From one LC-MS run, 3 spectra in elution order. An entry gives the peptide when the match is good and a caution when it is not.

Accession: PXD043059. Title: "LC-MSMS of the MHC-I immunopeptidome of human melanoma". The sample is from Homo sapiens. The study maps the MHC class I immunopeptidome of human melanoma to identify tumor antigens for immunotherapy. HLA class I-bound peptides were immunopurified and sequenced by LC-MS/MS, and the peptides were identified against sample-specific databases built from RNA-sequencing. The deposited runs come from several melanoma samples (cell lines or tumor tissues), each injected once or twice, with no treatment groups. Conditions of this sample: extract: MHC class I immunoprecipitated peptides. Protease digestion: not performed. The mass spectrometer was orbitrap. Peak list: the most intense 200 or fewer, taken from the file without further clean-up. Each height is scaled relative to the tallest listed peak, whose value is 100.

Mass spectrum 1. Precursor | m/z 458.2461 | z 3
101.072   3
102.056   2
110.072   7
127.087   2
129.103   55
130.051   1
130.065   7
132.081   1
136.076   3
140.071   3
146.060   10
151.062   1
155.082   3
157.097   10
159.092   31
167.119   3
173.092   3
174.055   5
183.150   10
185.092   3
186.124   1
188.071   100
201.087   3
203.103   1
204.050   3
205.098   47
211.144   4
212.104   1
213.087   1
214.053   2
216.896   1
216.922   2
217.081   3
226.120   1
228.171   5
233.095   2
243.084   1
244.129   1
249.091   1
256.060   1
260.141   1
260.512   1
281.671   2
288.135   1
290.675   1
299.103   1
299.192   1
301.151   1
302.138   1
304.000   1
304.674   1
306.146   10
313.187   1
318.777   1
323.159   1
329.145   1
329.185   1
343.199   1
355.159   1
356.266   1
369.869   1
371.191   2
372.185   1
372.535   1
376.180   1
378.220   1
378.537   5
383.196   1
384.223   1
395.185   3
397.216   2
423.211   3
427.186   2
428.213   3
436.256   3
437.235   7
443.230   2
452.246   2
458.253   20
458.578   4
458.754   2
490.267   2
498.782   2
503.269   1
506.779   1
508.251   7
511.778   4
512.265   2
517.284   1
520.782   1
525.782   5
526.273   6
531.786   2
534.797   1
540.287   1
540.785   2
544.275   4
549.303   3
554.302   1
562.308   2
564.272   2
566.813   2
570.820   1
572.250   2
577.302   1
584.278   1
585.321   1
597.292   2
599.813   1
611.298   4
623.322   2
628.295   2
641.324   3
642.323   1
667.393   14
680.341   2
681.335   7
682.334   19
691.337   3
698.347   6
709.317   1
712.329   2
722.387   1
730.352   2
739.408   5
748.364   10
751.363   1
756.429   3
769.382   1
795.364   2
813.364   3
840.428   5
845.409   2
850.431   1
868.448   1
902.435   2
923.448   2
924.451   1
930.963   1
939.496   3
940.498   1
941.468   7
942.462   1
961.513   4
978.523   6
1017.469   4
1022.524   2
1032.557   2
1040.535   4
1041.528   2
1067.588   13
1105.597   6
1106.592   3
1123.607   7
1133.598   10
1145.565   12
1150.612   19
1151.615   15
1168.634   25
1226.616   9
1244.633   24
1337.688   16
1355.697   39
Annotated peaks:
| m/z | ion |
|---|---|
| 205.098 | y1 |
| 159.092 | imm(W) |
| 1168.634 | b12 |
| 1244.633 | y12 |
| 1150.612 | b12-H2O |
| 1151.615 | b12-H2O+i |
| 1067.588 | b11 |
| 1145.565 | y11 |
| 306.146 | y2 |
| 748.364 | y7 |
| 1226.616 | y12-H2O |
| 739.408 | b8 |
| 525.782 | b11-NH3^2 |
| 228.171 | b2 |
| 211.144 | b2-NH3 |
| 1017.469 | y10 |
| 691.337 | y6 |
| 423.211 | y8^2 |
| 730.352 | y7-H2O |
| 845.409 | y8 |
| 564.272 | y11-H2O^2 |
| 498.782 | b10^2 |
| 490.267 | b10-NH3^2 |
| 452.246 | parent-H2O^3 |
| 902.435 | y9 |
| 102.056 | imm(E) |
| 722.387 | b8-NH3 |
| 212.104 | int(GPG) |
| 343.199 | int(VKD) |
| 288.135 | y2-H2O |
| 356.266 | b3 |
| 301.151 | int(KDG) |
| 313.187 | b6^2 |
| 329.185 | int(KEA) |
| 304.674 | b6-NH3^2 |
Rank 1: KVKDGPGGKEATW
Certainty: almost certain
Modified residues: none
Share of listed intensity explained: 32%
Residues the ladder does not order: K9-E10

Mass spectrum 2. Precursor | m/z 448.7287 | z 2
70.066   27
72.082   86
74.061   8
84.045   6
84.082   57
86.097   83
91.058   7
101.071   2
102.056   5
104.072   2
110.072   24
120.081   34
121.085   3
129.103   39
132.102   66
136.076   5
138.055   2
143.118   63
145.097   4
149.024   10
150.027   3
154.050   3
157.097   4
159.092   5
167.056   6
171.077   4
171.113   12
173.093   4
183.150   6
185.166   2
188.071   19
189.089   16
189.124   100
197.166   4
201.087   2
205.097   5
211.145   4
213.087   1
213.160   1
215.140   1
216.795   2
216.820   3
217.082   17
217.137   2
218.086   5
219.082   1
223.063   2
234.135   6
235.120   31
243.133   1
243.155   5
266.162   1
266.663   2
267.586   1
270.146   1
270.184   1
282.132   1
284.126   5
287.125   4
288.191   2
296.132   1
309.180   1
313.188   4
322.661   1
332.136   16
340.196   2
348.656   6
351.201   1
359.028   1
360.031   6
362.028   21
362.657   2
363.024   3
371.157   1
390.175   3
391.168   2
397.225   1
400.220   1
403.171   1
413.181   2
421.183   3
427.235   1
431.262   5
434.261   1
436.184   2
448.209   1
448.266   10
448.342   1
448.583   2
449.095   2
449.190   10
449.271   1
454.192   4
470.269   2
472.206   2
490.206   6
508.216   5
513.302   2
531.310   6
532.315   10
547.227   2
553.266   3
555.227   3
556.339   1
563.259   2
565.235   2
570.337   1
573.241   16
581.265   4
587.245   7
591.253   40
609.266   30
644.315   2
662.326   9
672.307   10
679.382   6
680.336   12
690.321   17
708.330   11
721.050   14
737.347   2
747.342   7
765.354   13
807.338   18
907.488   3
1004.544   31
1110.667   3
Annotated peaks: nothing assigned
Rank 1: unassigned

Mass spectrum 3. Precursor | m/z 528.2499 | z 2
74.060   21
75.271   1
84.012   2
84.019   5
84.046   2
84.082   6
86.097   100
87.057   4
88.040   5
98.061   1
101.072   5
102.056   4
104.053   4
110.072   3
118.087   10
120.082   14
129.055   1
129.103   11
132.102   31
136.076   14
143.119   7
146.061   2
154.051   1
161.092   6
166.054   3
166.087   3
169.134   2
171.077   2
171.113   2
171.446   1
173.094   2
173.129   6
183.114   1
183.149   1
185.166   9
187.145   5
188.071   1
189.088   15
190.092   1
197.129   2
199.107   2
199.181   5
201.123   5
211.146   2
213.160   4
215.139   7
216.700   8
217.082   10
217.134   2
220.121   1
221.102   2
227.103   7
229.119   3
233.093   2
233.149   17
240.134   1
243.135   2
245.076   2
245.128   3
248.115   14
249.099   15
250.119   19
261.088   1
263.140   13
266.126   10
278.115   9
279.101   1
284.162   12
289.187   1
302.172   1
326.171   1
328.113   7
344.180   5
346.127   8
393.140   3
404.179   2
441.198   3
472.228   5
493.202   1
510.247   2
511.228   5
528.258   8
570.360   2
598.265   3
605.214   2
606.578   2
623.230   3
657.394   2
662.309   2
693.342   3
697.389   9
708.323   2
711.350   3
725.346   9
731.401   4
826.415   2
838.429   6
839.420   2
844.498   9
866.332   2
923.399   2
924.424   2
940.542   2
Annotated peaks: nothing assigned
Rank 1: unassigned